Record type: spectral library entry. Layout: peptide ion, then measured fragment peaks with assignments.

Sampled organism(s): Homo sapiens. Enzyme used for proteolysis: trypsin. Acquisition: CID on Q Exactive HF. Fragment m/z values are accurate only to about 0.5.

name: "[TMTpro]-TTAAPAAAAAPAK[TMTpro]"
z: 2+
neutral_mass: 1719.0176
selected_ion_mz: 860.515
peak_list:
  388.3: 3
  406.3: 6  # b1
  451.4: 23  # y1
  507.3: 10  # b2
  522.3: 5  # y2
  550.4: 5  # a3
  560.4: 7  # b3-H2O
  578.3: 25  # b3
  579.4: 3  # b3 iso1
  619.4: 100  # y3
  620.4: 15  # y3 iso1
  621.4: 8
  631.4: 3  # b4-H2O
  648.6: 3
  649.4: 86  # b4
  650.4: 10  # b4 iso1
  659.5: 3
  690.4: 30  # y4
  691.4: 5  # y4 iso1
  708.5: 3
  760.5: 3
  761.5: 19  # y5
  762.4: 4  # y5 iso1
  796.5: 5
  807.9: 4
  816.4: 5
  817.5: 13  # b6
  824.5: 3
  825.5: 3
  828.6: 5
  830.4: 4
  832.5: 17  # y6
  833.6: 5  # y6 iso1
  838.5: 4
  842.5: 22
  843.3: 5
  851.5: 16  # prec-H2O^2
  852.4: 3
  888.5: 16  # b7
  889.5: 3  # b7 iso1
  903.6: 8  # y7
  931.2: 5
  959.5: 19  # b8
  960.5: 5  # b8 iso1
  1030.6: 34  # b9
  1031.6: 7  # b9 iso1
  1071.6: 71  # y9
  1072.6: 21  # y9 iso1
  1073.6: 4
  1101.6: 69  # b10
  1102.6: 16  # b10 iso1
  1142.6: 14  # y10
  1143.7: 5  # y10 iso1
  1213.8: 6  # y11
  1269.7: 6  # b12
  1314.7: 6  # y12
  1490.8: 3
  1559.9: 7
  1560.9: 9
  1561.8: 6
  1562.9: 11
  1563.9: 7
  1564.8: 10
  1565.9: 5
Chance of being right: 99%

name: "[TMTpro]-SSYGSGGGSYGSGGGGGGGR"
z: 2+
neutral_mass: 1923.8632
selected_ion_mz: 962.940
peak_list:
  392.2: 22  # b1
  461.3: 7  # b2-H2O
  479.3: 17  # b2
  574.2: 17  # y8
  614.4: 12  # a3
  624.3: 9  # b3-H2O
  642.4: 26  # b3
  661.3: 12  # y9
  699.4: 20  # b4
  718.4: 29  # y10
  719.3: 10  # y10 iso1
  758.4: 8  # a5
  768.4: 7  # b5-H2O
  786.4: 26  # b5
  843.4: 19  # b6
  859.1: 7
  881.4: 20  # y11
  900.4: 19  # b7
  933.0: 9
  936.1: 11
  938.8: 15
  939.5: 8  # b8-H2O
  941.9: 9
  945.0: 42
  948.0: 10
  954.0: 46  # prec-H2O^2
  1025.4: 18  # y13
  1026.4: 12
  1044.4: 22  # b9
  1082.4: 16  # y14
  1139.5: 48  # y15
  1140.5: 10  # y15 iso1
  1179.5: 9  # a10
  1189.6: 19  # b10-H2O
  1190.6: 7  # b10-H2O iso1
  1207.5: 25  # b10
  1208.4: 9  # b10 iso1
  1226.5: 25  # y16
  1264.6: 12  # b11
  1265.5: 8
  1283.5: 74  # y17
  1284.5: 27  # y17 iso1
  1351.7: 19  # b12
  1446.6: 22  # y18
  1447.6: 12  # y18 iso1
  1465.7: 8  # b14
  1533.6: 37  # y19
  1534.5: 14  # y19 iso1
  1620.6: 8
  1693.7: 9  # b18
  1695.7: 16
  1746.7: 7
  1747.7: 10
  1750.7: 14  # b19
  1751.6: 10  # b19 iso1
  1752.7: 7
  1763.7: 36
  1764.7: 65
  1765.7: 46
  1766.7: 26
  1767.7: 57
  1768.7: 64
  1769.7: 100
  1770.7: 44
Chance of being right: 99%

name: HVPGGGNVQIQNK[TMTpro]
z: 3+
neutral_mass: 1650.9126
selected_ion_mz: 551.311
peak_list:
  237.2: 14  # b2
  242.2: 9
  320.2: 8
  338.4: 25
  347.3: 23  # y3^2
  359.6: 18  # b8^2
  388.3: 9
  395.3: 10
  403.8: 40  # y4^2
  405.2: 9
  420.2: 9  # a5
  423.7: 18  # b9^2
  451.3: 45  # y1
  452.2: 8  # y1 iso1
  459.3: 10
  467.7: 14  # y5^2
  471.6: 12
  480.4: 100  # b10^2
  489.3: 9
  497.9: 7
  502.3: 9
  505.3: 7  # b6
  507.1: 11
  515.9: 9
  516.6: 15
  518.4: 10
  519.4: 81
  520.5: 10
  521.4: 8
  524.9: 8
  526.6: 10
  529.5: 9
  530.4: 10
  531.7: 8
  533.3: 50
  534.2: 16
  535.1: 11
  536.1: 17
  540.0: 15
  542.4: 42
  543.4: 8
  544.4: 41  # b11^2
  545.5: 12
  565.3: 72  # y2
  566.3: 12  # y2 iso1
  592.9: 12
  601.4: 39  # b12^2
  608.5: 11
  619.3: 11  # b7
  631.1: 19
  632.0: 7
  649.4: 14
  676.4: 18  # y3-NH3
  693.4: 46  # y3
  694.5: 14  # y3 iso1
  699.6: 24
  708.6: 35  # y11^2
  718.4: 15  # b8
  747.2: 7
  800.5: 16
  806.5: 10  # y4
  846.4: 41  # b9
  847.4: 17  # b9 iso1
  959.5: 18  # b10
Chance of being right: 99%

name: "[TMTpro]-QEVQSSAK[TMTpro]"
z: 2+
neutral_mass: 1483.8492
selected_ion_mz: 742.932
peak_list:
  305.3: 8
  433.3: 36  # b1 or y1-H2O
  451.3: 41  # y1
  522.4: 25  # y2
  534.3: 8  # a2
  562.3: 60  # b2
  609.4: 29  # y3
  610.4: 7  # y3 iso1
  633.4: 9  # a3
  636.3: 8
  660.5: 7
  661.4: 67  # b3
  662.3: 7  # b3 iso1
  678.5: 7  # y4-H2O
  679.4: 7  # y4-NH3
  689.0: 8
  690.3: 15
  696.4: 60  # y4
  697.4: 8  # y4 iso1
  707.2: 11
  708.0: 8
  710.2: 8
  711.0: 13
  712.7: 9
  713.4: 7
  721.1: 13
  725.1: 45
  726.2: 28
  730.6: 11
  734.1: 93  # prec-H2O^2
  734.9: 10
  789.4: 49  # b4
  790.4: 8  # b4 iso1
  806.4: 8  # y5-H2O
  807.5: 26  # y5-NH3
  824.5: 45  # y5
  825.5: 8  # y5 iso1
  858.6: 7  # b5-H2O
  876.4: 25  # b5
  898.5: 7
  923.6: 49  # y6
  924.6: 8  # y6 iso1
  945.6: 15
  963.4: 13  # b6
  1016.5: 15  # b7-H2O
  1033.6: 18
  1034.6: 39  # b7
  1035.7: 26  # b7 iso1
  1036.7: 15
  1052.6: 42  # y7
  1180.7: 12
  1252.7: 14
  1253.6: 7
  1255.7: 15
  1306.6: 11
  1311.8: 7
  1323.7: 100
  1324.7: 68
  1325.7: 41
  1326.7: 25
  1327.7: 32
  1328.7: 47
  1329.7: 77
  1330.7: 22
Chance of being right: 99%